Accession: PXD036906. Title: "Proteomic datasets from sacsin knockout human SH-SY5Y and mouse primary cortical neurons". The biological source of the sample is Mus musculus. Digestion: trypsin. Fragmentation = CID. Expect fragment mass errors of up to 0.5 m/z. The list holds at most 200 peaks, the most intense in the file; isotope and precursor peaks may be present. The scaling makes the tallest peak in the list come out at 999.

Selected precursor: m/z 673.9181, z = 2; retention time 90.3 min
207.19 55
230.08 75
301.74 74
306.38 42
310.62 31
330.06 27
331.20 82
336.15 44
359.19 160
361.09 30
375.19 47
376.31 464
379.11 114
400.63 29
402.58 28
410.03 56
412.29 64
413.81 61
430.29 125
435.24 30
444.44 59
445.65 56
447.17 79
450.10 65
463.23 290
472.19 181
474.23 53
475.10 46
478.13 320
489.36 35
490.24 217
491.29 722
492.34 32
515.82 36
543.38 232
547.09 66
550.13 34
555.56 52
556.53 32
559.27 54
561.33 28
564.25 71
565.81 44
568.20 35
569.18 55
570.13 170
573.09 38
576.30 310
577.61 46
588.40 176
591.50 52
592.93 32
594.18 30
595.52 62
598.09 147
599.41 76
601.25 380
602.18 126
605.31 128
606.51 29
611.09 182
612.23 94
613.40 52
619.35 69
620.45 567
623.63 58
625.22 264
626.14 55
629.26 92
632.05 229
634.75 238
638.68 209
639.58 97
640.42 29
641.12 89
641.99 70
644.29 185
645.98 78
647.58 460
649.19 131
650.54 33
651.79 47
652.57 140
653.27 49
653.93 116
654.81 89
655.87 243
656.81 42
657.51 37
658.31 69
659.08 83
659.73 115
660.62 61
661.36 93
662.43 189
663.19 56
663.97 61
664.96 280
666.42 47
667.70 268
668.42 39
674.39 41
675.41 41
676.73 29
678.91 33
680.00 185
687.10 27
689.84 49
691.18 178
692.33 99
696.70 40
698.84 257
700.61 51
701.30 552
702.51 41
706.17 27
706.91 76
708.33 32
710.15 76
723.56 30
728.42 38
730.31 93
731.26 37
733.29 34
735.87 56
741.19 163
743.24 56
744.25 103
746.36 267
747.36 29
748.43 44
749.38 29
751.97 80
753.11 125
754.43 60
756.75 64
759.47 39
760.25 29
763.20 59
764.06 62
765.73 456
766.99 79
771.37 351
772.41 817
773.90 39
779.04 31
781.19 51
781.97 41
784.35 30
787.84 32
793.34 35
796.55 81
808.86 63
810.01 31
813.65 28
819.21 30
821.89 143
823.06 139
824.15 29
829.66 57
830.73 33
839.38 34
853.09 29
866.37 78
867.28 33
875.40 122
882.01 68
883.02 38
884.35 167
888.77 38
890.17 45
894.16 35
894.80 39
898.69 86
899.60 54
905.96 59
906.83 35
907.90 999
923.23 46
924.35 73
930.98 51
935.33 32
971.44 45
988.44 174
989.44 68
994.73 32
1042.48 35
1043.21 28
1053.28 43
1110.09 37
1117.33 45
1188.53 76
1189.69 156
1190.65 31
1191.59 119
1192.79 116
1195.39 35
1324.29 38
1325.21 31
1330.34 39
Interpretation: [TMT6plex]-ELEAVLSK[TMT6plex], 0.98
PTMs: a TMT 6/10/11-plex tag on the N-terminus and a TMT 6/10/11-plex tag on K8
Chemical formula: C55[13C]8H109N11[15N]2O18
Theoretical neutral mass: 1345.8223 Da
Mass error: -0.5 ppm
Intensity explained: 18%
Bond coverage: 6 of 7
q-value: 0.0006
Protein: Methionyl-tRNA formyltransferase, mitochondrial (Mtfmt, Q9D799)
Residues: 198-205
Taxon: Mus musculus
Order taken from the database: A4-V5
What each peak is: 331.20 [a1], 359.19 [b1], 376.31 [y1], 463.23 [y2], 472.19 [b2], 559.27 [y3-17], 576.30 [y3], 601.25 [b3], 602.18 [b3 iso1], 644.29 [a4], 664.96 [prec-18^2+], 728.42 [y5-18], 746.36 [y5], 747.36 [y5 iso1], 771.37 [b5], 875.40 [y6], 884.35 [b6], 988.44 [y7], 989.44 [y7 iso1]